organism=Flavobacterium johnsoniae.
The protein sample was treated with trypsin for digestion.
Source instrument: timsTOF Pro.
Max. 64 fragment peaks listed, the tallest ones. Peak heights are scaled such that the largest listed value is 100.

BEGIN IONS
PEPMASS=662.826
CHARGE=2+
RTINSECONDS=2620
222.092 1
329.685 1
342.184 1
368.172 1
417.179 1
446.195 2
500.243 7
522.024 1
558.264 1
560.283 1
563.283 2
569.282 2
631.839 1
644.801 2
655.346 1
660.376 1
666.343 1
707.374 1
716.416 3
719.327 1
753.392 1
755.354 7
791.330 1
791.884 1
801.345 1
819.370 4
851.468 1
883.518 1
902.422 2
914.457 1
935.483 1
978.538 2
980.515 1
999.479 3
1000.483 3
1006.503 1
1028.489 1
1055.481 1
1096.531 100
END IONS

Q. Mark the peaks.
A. y5 (569.282), y6 +W (755.354), y7 +F (902.422), y8 +P (999.479), y8^2 (500.243), y9 +P (1096.531), PPF internal (342.184), y8 iso1 (1000.483)

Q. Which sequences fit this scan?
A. {"VEPPFWYAGMK": "high, 99%"}

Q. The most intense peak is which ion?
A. m/z 1096.531 is assigned as y9, that is, the last 9 residues (PPFWYAGMK), charge 1+.

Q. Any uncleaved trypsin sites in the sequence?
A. None were missed.

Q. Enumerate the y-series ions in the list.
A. y5, y6, y7, y8 and y9.